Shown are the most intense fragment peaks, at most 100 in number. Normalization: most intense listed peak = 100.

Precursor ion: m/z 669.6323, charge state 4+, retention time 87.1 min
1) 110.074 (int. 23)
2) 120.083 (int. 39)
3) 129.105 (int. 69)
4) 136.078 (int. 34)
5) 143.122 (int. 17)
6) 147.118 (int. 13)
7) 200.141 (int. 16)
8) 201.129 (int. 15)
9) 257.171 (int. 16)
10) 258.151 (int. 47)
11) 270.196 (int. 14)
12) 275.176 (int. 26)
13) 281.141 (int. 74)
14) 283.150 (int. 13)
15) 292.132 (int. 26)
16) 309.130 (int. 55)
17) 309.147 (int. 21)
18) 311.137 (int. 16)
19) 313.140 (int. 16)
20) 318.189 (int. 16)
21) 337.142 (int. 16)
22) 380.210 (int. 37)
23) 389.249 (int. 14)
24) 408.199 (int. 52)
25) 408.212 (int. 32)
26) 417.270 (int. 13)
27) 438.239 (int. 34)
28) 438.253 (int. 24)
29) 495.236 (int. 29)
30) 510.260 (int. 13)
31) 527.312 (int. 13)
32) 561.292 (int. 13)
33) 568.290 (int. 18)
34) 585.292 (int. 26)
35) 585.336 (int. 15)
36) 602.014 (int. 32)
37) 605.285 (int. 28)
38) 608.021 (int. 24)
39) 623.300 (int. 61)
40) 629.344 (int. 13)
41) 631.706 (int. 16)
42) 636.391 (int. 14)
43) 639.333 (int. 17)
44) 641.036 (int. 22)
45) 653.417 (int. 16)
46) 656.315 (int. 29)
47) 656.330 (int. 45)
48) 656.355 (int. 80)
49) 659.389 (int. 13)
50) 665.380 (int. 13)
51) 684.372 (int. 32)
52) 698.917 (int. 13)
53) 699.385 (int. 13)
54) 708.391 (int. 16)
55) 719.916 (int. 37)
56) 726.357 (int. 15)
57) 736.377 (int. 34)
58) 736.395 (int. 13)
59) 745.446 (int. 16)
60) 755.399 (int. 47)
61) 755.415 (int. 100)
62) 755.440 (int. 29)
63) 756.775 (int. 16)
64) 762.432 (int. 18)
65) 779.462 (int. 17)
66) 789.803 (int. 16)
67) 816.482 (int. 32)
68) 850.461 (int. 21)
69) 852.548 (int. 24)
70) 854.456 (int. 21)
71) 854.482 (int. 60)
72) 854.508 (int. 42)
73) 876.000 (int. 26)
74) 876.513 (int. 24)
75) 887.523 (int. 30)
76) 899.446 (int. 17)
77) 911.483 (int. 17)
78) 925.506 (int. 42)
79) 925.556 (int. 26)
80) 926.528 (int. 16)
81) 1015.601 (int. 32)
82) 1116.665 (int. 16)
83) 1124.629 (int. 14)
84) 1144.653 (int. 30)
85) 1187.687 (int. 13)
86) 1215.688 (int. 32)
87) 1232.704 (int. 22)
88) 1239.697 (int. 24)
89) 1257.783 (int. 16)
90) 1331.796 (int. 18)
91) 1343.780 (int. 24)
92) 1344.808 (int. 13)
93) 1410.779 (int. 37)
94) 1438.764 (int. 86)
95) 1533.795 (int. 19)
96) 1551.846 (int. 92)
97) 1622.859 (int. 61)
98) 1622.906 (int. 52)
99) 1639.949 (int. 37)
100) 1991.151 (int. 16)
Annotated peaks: y2 275.176 | y3 438.239 | y4 585.292 | y5 656.330 | y6 755.415 | y7 854.482 | y8 925.506 | y9++ 527.312 | y10 1124.629 | y20+++ 756.775 | y21+++ 789.803 | b4 309.130 | b5 408.199 | b6 495.236 | b7 623.300 | b8 736.377 | b9 899.446 | b13++ 684.372 | b14 1438.764 | b15 1551.846 | b16 1622.859 | b17++ 876.000 | b18+++ 608.021 | b19+++ 641.036 | y2-NH3 258.151 | y4-NH3 568.290 | b7-H2O 605.285 | a14 1410.779 | parent-NH3++++ 665.380 | immonium H 110.074 | immonium F 120.083 | immonium Y 136.078
Candidate peptides:
1. GGGHVSQIYALRQAIAKAVVAFYQK	99%
Chemical formula: C123H195N35O32
Mass error: +11.0 ppm
Cleavages seen: 17 of 24
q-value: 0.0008
Species: Chlamydomonas reinhardtii
Residues the ladder does not order: G1-H4, A10-Q13, Q24-K25

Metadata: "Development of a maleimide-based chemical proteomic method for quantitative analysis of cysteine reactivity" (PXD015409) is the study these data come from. The sample material stems from Chlamydomonas reinhardtii. Recorded for this sample: strain: CC-2895 6145c mt-; genotype: wild type; material: cells; medium: Tris-acetate-phosphate (TAP); time: mid-log phase; treatment: N-propargylmaleimide labelling. Protease: trypsin. Recorded on TripleTOF 5600.